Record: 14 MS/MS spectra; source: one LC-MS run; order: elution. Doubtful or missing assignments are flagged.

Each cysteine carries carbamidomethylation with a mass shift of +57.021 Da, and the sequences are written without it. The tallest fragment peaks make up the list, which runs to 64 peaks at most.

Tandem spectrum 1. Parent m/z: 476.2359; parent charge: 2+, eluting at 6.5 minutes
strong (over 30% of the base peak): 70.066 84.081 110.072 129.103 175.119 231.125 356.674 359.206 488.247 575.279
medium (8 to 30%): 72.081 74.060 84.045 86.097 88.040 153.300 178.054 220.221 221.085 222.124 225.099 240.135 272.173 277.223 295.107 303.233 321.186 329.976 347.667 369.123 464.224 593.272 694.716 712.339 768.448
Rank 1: [Gln->pyro-Glu]-QKHSEPSR
Confidence: 99%
PTMs: cyclisation to pyroglutamate on the N-terminus
Molecular formula: C39H62N14O14
Monoisotopic mass: 950.4570 Da
Explained intensity: 63%
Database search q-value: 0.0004
Protein match: Neurofilament light polypeptide (NEFL, P07196)
Protein positions: 127-134
Neutral mass: 950.457 Da
Ions assigned: 575.279 y5, 110.072 immonium H, 84.081 immonium K-NH3, 359.206 y3, 70.066 immonium P, 356.674 y6++, 488.247 y4, 175.119 y1, 593.272 b5, 222.124 b2-H2O, 712.339 y6, 240.135 b2, 347.667 y6-H2O++, 464.224 b4, 84.045 a1, 225.099 int(HS)

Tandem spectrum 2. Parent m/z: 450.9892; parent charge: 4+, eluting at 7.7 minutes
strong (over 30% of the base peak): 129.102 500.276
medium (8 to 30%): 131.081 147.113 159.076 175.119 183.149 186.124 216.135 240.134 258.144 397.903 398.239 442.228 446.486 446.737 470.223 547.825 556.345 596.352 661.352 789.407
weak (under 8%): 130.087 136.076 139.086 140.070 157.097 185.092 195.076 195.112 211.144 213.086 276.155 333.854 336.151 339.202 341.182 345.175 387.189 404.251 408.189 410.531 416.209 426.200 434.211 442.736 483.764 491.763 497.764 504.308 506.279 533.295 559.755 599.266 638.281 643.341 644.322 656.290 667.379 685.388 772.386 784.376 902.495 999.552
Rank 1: ETKEEGKPLQQEKEK
Confidence: 99%
PTMs: none
Molecular formula: C76H129N21O29
Monoisotopic mass: 1799.9265 Da
Explained intensity: 50%
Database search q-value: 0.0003
Protein match: Neurofilament medium polypeptide (NEFM, P07197)
Protein positions: 760-774
Neutral mass: 1799.928 Da
Ions assigned: 129.102 y1-H2O, 500.276 y8++, 446.737 precursor-NH3++++, 446.486 precursor-H2O++++, 470.223 b4-H2O, 258.144 y2-H2O, 661.352 y5, 147.113 y1, 789.407 y6, 130.087 y1-NH3, 772.386 y6-NH3, 656.290 b6-H2O, 599.266 b5-H2O, 533.295 y4, 333.854 y8+++, 644.322 y5-NH3, 902.495 y7, 404.251 y3, 213.086 b2-H2O, 491.763 y8-NH3++, 784.376 b7-H2O, 497.764 b9-H2O++, 276.155 y2, 643.341 y5-H2O, 341.182 b3-H2O, 387.189 int(KEE), 999.552 y8, 339.202 int(PLQ)

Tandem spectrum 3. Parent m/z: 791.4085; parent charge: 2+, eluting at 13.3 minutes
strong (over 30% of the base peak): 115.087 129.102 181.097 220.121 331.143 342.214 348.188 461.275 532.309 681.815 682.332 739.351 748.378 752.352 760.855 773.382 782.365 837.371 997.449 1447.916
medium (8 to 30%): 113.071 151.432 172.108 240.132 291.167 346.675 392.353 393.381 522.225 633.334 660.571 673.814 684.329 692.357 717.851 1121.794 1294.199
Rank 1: ALLYAMGCIQSIGGK
Confidence: 55%
Also possible: another sequence or form [45%]
Neutral mass: 1580.802 Da
Ions assigned: 532.309 b5, 461.275 b4, 129.102 y1-H2O

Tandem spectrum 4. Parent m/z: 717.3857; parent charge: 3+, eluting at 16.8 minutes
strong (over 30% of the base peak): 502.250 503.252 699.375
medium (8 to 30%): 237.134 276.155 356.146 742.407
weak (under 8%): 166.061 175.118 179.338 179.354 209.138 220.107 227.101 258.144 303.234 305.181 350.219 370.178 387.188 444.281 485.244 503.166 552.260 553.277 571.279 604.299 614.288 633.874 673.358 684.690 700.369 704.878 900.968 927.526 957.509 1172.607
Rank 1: VHLEKETKEEGKPLQQEK
Confidence: 90%
PTMs: none
Molecular formula: C93H156N26O32
Monoisotopic mass: 2149.1379 Da
Explained intensity: 20%
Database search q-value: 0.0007
Protein match: Neurofilament medium polypeptide (NEFM, P07197)
Protein positions: 755-772
Neutral mass: 2149.135 Da
Ions assigned: 237.134 b2, 276.155 y2, 742.407 y6, 258.144 y2-H2O, 957.509 y16++, 350.219 b3, 900.968 y15++, 704.878 b12++, 209.138 a2, 927.526 y8, 387.188 y3-NH3

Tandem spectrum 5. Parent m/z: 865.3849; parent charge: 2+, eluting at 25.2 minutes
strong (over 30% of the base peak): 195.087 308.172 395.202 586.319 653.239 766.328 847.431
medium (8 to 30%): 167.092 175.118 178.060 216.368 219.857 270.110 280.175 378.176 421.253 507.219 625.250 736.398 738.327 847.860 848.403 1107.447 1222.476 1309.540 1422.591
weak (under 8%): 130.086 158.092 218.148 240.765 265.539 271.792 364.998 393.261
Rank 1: GHIISDGGCSCPGDVAK
Confidence: 90%
PTMs: only the fixed ones
Molecular formula: C69H112N22O26S2
Monoisotopic mass: 1728.7560 Da
Explained intensity: 46%
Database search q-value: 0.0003
Protein match: GMP reductase 2 (GMPR2, Q9P2T1)
Protein positions: 214-230
Neutral mass: 1728.755 Da
Ions assigned: 195.087 b2, 308.172 b3, 586.319 y6, 1422.591 y14, 1107.447 y11, 421.253 b4, 167.092 a2, 1222.476 y12, 280.175 a3, 218.148 y2, 393.261 a4, 130.086 y1-NH3

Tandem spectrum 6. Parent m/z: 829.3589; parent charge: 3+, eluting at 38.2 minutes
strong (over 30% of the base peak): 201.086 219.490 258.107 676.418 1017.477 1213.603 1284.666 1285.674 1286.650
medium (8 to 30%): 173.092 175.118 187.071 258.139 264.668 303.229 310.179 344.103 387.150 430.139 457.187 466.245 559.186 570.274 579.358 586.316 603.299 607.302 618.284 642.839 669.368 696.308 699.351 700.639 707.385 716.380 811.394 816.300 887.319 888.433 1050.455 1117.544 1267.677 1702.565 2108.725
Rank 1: AEGEPCGDEGAEAPVEGDIHYQR
Confidence: 90%
PTMs: only the fixed ones
Molecular formula: C102H152N30O41S
Monoisotopic mass: 2485.0452 Da
Explained intensity: 37%
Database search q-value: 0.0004
Protein match: Vesicular inhibitory amino acid transporter (SLC32A1, Q9H598)
Protein positions: 65-87
Neutral mass: 2485.055 Da
Ions assigned: 1213.603 y10, 201.086 b2, 258.107 b3, 1017.477 y8, 1050.455 y19++, 607.302 y10++, 430.139 int(PCGD), 888.433 y7, 716.380 y5, 175.118 y1, 173.092 a2, 699.351 y5-NH3, 466.245 y3, 603.299 y4, 387.150 b4

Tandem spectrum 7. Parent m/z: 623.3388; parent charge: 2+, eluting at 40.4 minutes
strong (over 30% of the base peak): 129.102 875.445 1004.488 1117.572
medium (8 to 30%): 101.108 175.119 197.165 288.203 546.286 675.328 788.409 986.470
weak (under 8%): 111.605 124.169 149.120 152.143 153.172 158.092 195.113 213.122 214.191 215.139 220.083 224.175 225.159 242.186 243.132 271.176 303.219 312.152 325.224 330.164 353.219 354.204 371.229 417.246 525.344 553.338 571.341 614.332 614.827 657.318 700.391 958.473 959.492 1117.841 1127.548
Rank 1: KIESLEEEIR
Confidence: 99%
PTMs: none
Molecular formula: C53H92N14O20
Monoisotopic mass: 1244.6612 Da
Explained intensity: 68%
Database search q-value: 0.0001
Protein match: Glial fibrillary acidic protein (GFAP, P14136)
Protein positions: 189-198
Neutral mass: 1244.663 Da
Ions assigned: 1004.488 y8, 1117.572 y9, 875.445 y7, 288.203 y2, 675.328 y5, 788.409 y6, 986.470 y8-H2O, 101.108 a1, 175.119 y1, 546.286 y4, 242.186 b2, 371.229 b3, 614.827 precursor-NH3++, 353.219 b3-H2O, 225.159 b2-NH3, 417.246 y3, 224.175 b2-H2O, 958.473 b8, 214.191 a2, 243.132 int(IE), 271.176 y2-NH3, 614.332 precursor-H2O++, 312.152 int(IES-H2O), 354.204 b3-NH3, 700.391 b6, 158.092 y1-NH3, 657.318 y5-H2O, 553.338 b5-H2O, 571.341 b5, 330.164 int(IES), 215.139 int(IE-CO)

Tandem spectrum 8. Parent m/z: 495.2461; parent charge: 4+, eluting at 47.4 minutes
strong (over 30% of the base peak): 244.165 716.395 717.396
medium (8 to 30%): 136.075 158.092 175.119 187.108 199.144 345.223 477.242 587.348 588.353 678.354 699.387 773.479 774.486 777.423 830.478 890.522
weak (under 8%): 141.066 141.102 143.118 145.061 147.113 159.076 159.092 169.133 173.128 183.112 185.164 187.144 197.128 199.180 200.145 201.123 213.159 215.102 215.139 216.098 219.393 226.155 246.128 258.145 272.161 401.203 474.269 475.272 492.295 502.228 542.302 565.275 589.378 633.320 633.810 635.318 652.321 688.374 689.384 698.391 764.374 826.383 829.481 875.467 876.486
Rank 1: KLHPTDNFAQSSCFGLR
Confidence: 90%
PTMs: only the fixed ones
Molecular formula: C86H132N26O26S
Monoisotopic mass: 1976.9527 Da
Explained intensity: 12%
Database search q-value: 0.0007
Protein match: Phenazine biosynthesis-like domain-containing protein (PBLD, P30039)
Protein positions: 52-68
Neutral mass: 1976.955 Da
Ions assigned: 175.119 y1, 158.092 y1-NH3, 345.223 y3, 477.242 b8++, 475.272 y4-NH3, 492.295 y4, 652.321 y5, 826.383 y7

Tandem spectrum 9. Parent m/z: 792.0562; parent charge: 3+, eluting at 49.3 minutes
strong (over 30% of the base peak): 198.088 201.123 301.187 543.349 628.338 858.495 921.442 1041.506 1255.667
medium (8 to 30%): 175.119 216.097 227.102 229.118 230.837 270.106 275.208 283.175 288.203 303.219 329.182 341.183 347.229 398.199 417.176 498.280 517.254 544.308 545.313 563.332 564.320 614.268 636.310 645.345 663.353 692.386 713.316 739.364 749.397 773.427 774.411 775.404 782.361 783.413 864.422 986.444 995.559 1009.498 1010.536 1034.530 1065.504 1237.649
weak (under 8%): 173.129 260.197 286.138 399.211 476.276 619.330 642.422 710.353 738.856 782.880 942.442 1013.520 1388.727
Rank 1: DLQGGEKEEPEKLGDICTSLR
Confidence: 99%
PTMs: only the fixed ones
Molecular formula: C98H164N28O38S
Monoisotopic mass: 2373.1482 Da
Explained intensity: 23%
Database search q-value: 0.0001
Protein match: Synaptotagmin-2 (SYT2, Q8N9I0)
Protein positions: 259-279
Neutral mass: 2373.147 Da
Ions assigned: 921.442 y8, 201.123 a2, 1034.530 y9, 1009.498 y18++, 986.444 b9, 175.119 y1, 229.118 b2, 329.182 a3, 749.397 y6, 288.203 y2, 636.310 y5, 864.422 y7, 1388.727 y12, 476.276 y4, 710.353 b7-H2O, 286.138 int(LGD)

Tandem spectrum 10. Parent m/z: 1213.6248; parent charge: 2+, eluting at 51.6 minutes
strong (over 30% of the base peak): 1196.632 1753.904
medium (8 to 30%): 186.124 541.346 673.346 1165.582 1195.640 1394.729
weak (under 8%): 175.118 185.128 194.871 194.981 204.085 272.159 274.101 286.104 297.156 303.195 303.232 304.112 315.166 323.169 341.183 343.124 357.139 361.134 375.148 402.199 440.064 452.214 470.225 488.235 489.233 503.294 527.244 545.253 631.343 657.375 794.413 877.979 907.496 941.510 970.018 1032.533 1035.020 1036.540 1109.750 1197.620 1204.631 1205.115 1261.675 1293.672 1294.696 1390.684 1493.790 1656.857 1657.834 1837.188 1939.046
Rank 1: ALSSEGKPYVTKEELYQNLTR
Confidence: 90%
PTMs: none
Molecular formula: C107H172N28O36
Monoisotopic mass: 2425.2489 Da
Explained intensity: 69%
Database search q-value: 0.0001
Protein match: Spectrin alpha chain, non-erythrocytic 1 (SPTAN1, Q13813)
Protein positions: 2415-2435
Neutral mass: 2425.235 Da
Ions assigned: 1753.904 y14, 1394.729 y11, 186.124 int(GK), 1165.582 y9, 673.346 b7, 185.128 b2, 1493.790 y12, 907.496 y7, 794.413 y6, 1293.672 y10, 1656.857 y13, 1036.540 y8, 1032.533 b10, 175.118 y1, 470.225 b5-H2O, 1205.115 precursor-NH3++, 631.343 y5, 527.244 b6-H2O, 286.104 int(SSE-H2O), 545.253 b6, 297.156 int(EGK-H2O), 315.166 int(EGK), 941.510 y15++, 488.235 b5, 970.018 y16++, 1204.631 precursor-H2O++, 304.112 int(SSE), 361.134 int(SSEG), 402.199 int(SEGK), 341.183 b4-H2O, 503.294 y4, 272.159 b3, 1261.675 b12, 1939.046 y16, 274.101 int(SEG)

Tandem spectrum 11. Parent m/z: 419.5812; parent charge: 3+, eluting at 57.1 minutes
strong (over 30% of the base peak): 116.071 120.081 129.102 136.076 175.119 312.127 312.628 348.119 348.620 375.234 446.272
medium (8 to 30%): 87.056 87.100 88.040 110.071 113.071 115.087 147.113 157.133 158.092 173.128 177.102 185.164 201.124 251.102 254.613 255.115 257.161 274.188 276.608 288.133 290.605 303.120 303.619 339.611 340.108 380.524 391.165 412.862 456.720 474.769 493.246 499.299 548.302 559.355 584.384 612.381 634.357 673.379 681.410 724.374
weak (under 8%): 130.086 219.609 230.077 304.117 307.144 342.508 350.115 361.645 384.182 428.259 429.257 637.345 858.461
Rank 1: SARLALEVLER
Confidence: 90%
PTMs: none
Molecular formula: C54H97N17O17
Monoisotopic mass: 1255.7248 Da
Explained intensity: 9%
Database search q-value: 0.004
Protein match: A-kinase-interacting protein 1 (AKIP1, Q9NQ31)
Protein positions: 21-31
Neutral mass: 1255.722 Da
Ions assigned: 175.119 y1, 158.092 b3++, 499.299 b5, 584.384 a6, 612.381 b6, 428.259 b4

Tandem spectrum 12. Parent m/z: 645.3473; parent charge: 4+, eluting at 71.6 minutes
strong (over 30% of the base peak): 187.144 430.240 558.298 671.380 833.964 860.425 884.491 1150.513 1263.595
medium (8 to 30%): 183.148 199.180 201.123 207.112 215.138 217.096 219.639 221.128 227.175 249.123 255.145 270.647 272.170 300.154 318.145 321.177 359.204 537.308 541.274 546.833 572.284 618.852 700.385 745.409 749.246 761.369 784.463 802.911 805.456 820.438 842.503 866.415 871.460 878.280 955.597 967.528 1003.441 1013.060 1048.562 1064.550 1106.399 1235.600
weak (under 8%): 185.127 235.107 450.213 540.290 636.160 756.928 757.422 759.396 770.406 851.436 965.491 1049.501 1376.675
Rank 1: FSTFAGSITGPLYTHRPPITISSK
Confidence: 90%
PTMs: none
Molecular formula: C119H184N30O34
Monoisotopic mass: 2577.3591 Da
Explained intensity: 32%
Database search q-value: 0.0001
Protein match: Neurofilament medium polypeptide (NEFM, P07197)
Protein positions: 412-435
Neutral mass: 2577.360 Da
Ions assigned: 860.425 b16-NH3++, 884.491 y16++, 833.964 y15++, 842.503 y8, 805.456 y14++, 207.112 a2, 318.145 b3-H2O, 700.385 y12++, 1064.550 b20-NH3++, 1013.060 y19++, 537.308 y14+++, 321.177 y3, 618.852 y11++, 1048.562 y20++, 217.096 b2-H2O, 235.107 b2, 756.928 y13++
Further peaks fit a co-eluting peptide: TLDSWRDEFLIQASPR (3+), giving 215.138 b2, 272.170 y2, 359.204 y3, 430.240 y4, 558.298 y5, 671.380 y6, 784.463 y7, 1003.441 b8, 1150.513 b9, 1263.595 b10, 1376.675 b11

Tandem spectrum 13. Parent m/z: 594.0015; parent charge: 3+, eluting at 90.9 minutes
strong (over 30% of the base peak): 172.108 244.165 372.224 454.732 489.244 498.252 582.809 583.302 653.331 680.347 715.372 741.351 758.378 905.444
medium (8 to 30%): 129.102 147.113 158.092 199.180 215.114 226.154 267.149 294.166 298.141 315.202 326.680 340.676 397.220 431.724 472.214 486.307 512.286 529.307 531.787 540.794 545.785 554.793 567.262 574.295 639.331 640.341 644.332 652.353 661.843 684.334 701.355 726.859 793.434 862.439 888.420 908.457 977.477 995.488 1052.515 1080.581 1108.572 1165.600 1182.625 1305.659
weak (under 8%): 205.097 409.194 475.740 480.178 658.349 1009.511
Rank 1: KPAEYGYVSLGRLGAAK
Confidence: 75%
Also possible: another sequence or form [25%]
Neutral mass: 1778.983 Da
Ions assigned: 498.252 b9++, 583.302 b11++, 454.732 b8++, 489.244 b9-H2O++, 977.477 b9-H2O, 908.457 b8, 995.488 b9, 545.785 b10-H2O++, 652.353 b12-H2O++, 226.154 b2, 1165.600 b11, 486.307 y10++, 554.793 b10++, 1108.572 b10, 147.113 y1, 1080.581 a10, 129.102 y1-H2O, 574.295 b11-H2O++, 298.141 int(PAE)

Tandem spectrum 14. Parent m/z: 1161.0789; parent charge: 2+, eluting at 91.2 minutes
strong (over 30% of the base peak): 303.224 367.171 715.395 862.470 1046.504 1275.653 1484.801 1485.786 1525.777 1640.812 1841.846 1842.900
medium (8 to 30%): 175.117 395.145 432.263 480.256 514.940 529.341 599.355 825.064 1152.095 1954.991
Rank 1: TQHLSNDHICYFLYQILR
Confidence: 90%
PTMs: only the fixed ones
Molecular formula: C105H157N29O29S
Monoisotopic mass: 2320.1423 Da
Explained intensity: 51%
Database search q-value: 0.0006
Protein match: Mitogen-activated protein kinase 1 (MAPK1, P28482)
Protein positions: 118-135
Neutral mass: 2320.143 Da
Ions assigned: 367.171 b3, 1275.653 y9, 1525.777 y11, 1046.504 b9, 1640.812 y12, 1152.095 precursor-H2O++, 480.256 b4, 1954.991 y15, 529.341 y4, 175.117 y1

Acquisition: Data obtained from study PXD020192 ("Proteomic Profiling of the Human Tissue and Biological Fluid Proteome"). The sample comes from Homo sapiens. Sample details: material: medulla oblongata; clinical group: normal. Digestion enzyme: trypsin. Fragmentation was carried out by HCD, with Q Exactive HF as the instrument.